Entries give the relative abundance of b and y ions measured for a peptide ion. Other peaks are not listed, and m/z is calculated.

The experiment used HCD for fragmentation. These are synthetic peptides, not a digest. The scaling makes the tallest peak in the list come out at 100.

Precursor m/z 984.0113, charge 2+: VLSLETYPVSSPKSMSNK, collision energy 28
1161.593,100 y11
877.935,24 y16 2+
878.440,20 y8
1324.657,18 y12
791.408,14 y7
965.472,14 y9
1425.704,14 y13
806.429,9 b7
300.192,8 b3
643.366,7 b6
834.419,7 y15 2+
213.160,6 b2
542.318,6 b5
566.260,6 y5
1554.747,6 y14
348.188,5 y3
581.300,5 y11 2+
777.877,5 y14 2+
713.356,3 y13 2+
662.832,2 y12 2+
1064.541,2 y10

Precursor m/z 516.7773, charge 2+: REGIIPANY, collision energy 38
569.341,100 b5
456.257,40 b4
737.430,25 b7
182.081,19 y1
851.473,16 b8
296.124,12 y2
464.214,10 y4
343.172,4 b3
666.393,3 b6
286.151,2 b2
367.161,2 y3

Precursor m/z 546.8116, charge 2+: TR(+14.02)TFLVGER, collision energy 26
918.504,100 b8
175.119,96 y1
821.452,66 y7
732.440,52 b6
720.404,20 y6
633.372,17 b5
789.462,15 b7
496.288,13 y8 2+
573.336,12 y5
272.172,11 b2
361.183,11 y3
460.251,10 y4
520.288,7 b4
373.219,3 b3

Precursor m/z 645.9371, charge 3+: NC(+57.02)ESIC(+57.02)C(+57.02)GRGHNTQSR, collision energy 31
766.844,100 y13 2+
831.365,98 y14 2+
666.786,69 y11 2+
723.328,33 y12 2+
275.081,24 b2
586.771,15 y10 2+
604.240,10 b5
506.755,8 y9 2+
911.380,8 y15 2+
404.123,7 b3
605.300,6 y5
799.381,5 y7
175.119,4 y1
491.257,4 y4
491.155,2 b4

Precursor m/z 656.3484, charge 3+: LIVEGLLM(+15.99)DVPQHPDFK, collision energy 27
870.935,100 y15 2+
868.431,44 y7
227.175,40 b2
756.879,39 y13 2+
821.401,29 y14 2+
506.261,19 y4
294.181,16 y2
671.827,13 y11 2+
927.477,9 y16 2+
434.719,7 y7 2+
615.285,7 y10 2+
1082.526,7 y9
1229.562,7 y10
326.244,6 b3
967.500,6 y8
643.320,5 y5
728.369,4 y12 2+
455.286,3 b4
484.253,3 y8 2+
512.308,3 b5
147.113,1 y1
625.392,1 b6
738.476,1 b7
1000.538,1 b9
1342.646,1 y11

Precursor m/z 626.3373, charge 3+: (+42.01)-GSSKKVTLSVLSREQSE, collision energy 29
848.411,100 y7
735.327,86 y6
1034.511,34 y9
235.092,26 y2
947.479,24 y8
821.960,21 b15 2+
148.060,17 y1
629.362,11 b6
843.493,11 b8
515.301,10 b10 2+
648.295,10 y5
730.409,9 b7
930.525,8 b9
465.766,7 b9 2+
530.293,7 b5
757.930,7 b14 2+
865.476,7 b16 2+
187.071,6 b2
693.409,6 b13 2+
1029.594,6 b10
424.709,5 y7 2+
422.250,4 b8 2+
571.843,4 b11 2+
1147.595,4 y10
365.708,3 b7 2+
274.103,2 b3
363.151,2 y3
402.198,2 b4
474.243,1 y8 2+
1248.643,1 y11

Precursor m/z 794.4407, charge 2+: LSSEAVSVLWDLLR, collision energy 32
1001.578,100 y8
815.477,51 y6
1100.646,39 y9
914.546,35 y7
1171.683,28 y10
401.287,24 y3
702.393,22 y5
175.119,17 y1
201.123,10 b2
516.314,9 y4
1387.758,9 y12
288.203,6 y2
488.235,6 b5
1300.726,6 y11
1474.790,5 y13
587.304,4 b6
417.198,3 b4
674.336,3 b7
1072.567,2 b10

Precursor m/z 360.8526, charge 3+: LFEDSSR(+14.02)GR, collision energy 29
484.233,100 y8 2+
410.699,68 y7 2+
288.664,62 y5 2+
346.178,21 y6 2+
232.140,5 y2
175.119,3 y1
261.160,2 b2
245.148,1 y4 2+
691.348,1 y6